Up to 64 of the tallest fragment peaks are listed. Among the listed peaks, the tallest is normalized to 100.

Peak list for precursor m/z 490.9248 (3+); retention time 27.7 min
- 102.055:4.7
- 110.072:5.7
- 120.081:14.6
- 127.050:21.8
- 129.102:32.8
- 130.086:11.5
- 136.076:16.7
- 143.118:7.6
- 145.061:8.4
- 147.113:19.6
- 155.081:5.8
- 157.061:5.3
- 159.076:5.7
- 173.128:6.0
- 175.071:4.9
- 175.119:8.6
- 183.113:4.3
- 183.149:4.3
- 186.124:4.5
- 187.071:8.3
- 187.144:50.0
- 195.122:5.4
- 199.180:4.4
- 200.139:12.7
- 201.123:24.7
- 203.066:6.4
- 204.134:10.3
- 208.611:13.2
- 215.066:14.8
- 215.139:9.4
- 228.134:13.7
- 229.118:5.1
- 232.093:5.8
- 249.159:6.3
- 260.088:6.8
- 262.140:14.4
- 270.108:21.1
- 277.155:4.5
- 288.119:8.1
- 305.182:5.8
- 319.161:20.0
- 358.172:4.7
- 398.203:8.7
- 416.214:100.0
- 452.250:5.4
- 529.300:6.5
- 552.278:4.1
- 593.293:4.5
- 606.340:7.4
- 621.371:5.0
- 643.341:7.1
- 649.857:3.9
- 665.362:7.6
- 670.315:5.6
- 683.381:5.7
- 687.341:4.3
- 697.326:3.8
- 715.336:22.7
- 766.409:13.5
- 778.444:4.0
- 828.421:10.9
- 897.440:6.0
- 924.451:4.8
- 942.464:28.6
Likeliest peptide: [Carbamidomethyl]-DSLRGEINIPGDK
Confidence: 75%
Other candidates: D[Carbamidomethyl]SLRGEINIPGDK (confidence 10%)
These differ only in where the modification sits.
Source protein: 3-phosphoshikimate 1-carboxyvinyltransferase (aroA, A3DGD9)
Precursor neutral mass: 1469.753 Da
Matched peaks (first sequence):
- 102.055:4.7 <imm. E>
- 110.072:5.7 <unknown>
- 120.081:14.6 <unknown>
- 127.050:21.8 <unknown>
- 129.102:32.8 <y1-H2O>
- 130.086:11.5 <y1-NH3>
- 136.076:16.7 <unknown>
- 143.118:7.6 <unknown>
- 145.061:8.4 <a1>
- 147.113:19.6 <y1>
- 155.081:5.8 <internal PG>
- 157.061:5.3 <unknown>
- 159.076:5.7 <internal GE-CO>
- 173.128:6.0 <internal SL-CO>
- 175.071:4.9 <unknown>
- 175.119:8.6 <unknown>
- 183.113:4.3 <internal SL-H2O>
- 183.149:4.3 <unknown>
- 186.124:4.5 <unknown>
- 187.071:8.3 <internal GE>
- 187.144:50.0 <unknown>
- 195.122:5.4 <unknown>
- 199.180:4.4 <unknown>
- 200.139:12.7 <internal IN-CO>
- 201.123:24.7 <internal SL>
- 203.066:6.4 <unknown>
- 204.134:10.3 <unknown>
- 208.611:13.2 <y4 2+>
- 215.066:14.8 <unknown>
- 215.139:9.4 <unknown>
- 228.134:13.7 <internal IN>
- 229.118:5.1 <unknown>
- 232.093:5.8 <a2>
- 249.159:6.3 <unknown>
- 260.088:6.8 <b2>
- 262.140:14.4 <y2>
- 270.108:21.1 <internal PGD>
- 277.155:4.5 <unknown>
- 288.119:8.1 <unknown>
- 305.182:5.8 <unknown>
- 319.161:20.0 <y3>
- 358.172:4.7 <b6 2+>
- 398.203:8.7 <y4-H2O>
- 416.214:100.0 <y4>
- 452.250:5.4 <unknown>
- 529.300:6.5 <y5>
- 552.278:4.1 <unknown>
- 593.293:4.5 <unknown>
- 606.340:7.4 <y11 2+>
- 621.371:5.0 <unknown>
- 643.341:7.1 <y6>
- 649.857:3.9 <y12 2+>
- 665.362:7.6 <unknown>
- 670.315:5.6 <unknown>
- 683.381:5.7 <unknown>
- 687.341:4.3 <a6>
- 697.326:3.8 <b6-H2O>
- 715.336:22.7 <b6>
- 766.409:13.5 <unknown>
- 778.444:4.0 <unknown>
- 828.421:10.9 <b7>
- 897.440:6.0 <unknown>
- 924.451:4.8 <b8-H2O>
- 942.464:28.6 <b8>

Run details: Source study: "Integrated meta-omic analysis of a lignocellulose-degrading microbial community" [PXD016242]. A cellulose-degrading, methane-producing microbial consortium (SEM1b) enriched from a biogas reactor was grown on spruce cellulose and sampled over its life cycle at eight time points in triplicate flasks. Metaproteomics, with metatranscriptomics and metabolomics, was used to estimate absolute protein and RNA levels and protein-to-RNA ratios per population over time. Sample details: organism: SEM1b microbial consortium (Ruminiclostridium thermocellum, Coprothermobacter proteolyticus, Methanothermobacter thermautotrophicus and others); material: cells from culture; medium: spruce cellulose medium; time: 23 h. Protein digestion was performed with trypsin. Instrument: Q Exactive, HCD.